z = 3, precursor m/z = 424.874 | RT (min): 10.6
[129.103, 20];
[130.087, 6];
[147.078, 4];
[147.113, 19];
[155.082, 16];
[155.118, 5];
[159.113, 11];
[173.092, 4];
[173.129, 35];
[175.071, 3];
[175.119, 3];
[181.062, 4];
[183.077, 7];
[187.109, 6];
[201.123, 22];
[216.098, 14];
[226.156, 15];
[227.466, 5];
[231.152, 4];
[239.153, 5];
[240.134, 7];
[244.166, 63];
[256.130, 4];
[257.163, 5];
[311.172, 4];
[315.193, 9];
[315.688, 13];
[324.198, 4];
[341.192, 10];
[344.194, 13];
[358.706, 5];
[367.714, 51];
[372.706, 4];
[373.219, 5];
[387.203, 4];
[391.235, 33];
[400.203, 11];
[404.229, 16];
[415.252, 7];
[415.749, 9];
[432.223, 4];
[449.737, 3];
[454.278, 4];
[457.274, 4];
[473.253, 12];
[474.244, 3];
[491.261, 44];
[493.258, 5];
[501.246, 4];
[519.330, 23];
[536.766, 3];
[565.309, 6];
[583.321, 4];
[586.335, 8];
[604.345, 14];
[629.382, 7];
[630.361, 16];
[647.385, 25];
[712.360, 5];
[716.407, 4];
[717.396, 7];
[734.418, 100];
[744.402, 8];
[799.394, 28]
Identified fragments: 147.113: y1 +K, 341.192: y2 +H(+57.02), 454.278: y3 +L, 583.321: y4 +E, 712.360: y5 +E, 799.394: y6 +S, 400.203: y6^2, 449.737: y7^2 +V, 493.258: y8^2 +S, 536.766: y9^2 +S, 129.103: y1-H2O, 130.087: y1-NH3, 565.309: y4-H2O, 183.077: b2-H2O, 173.092: a2
Candidate: EASSVSEELH(+57.02)K (confidence 40%)

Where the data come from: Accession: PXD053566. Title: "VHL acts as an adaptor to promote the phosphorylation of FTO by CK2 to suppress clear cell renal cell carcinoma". Material from Homo sapiens was analysed. Enzyme used for proteolysis: trypsin. MS/MS on Q Exactive HF, fragmentation by HCD.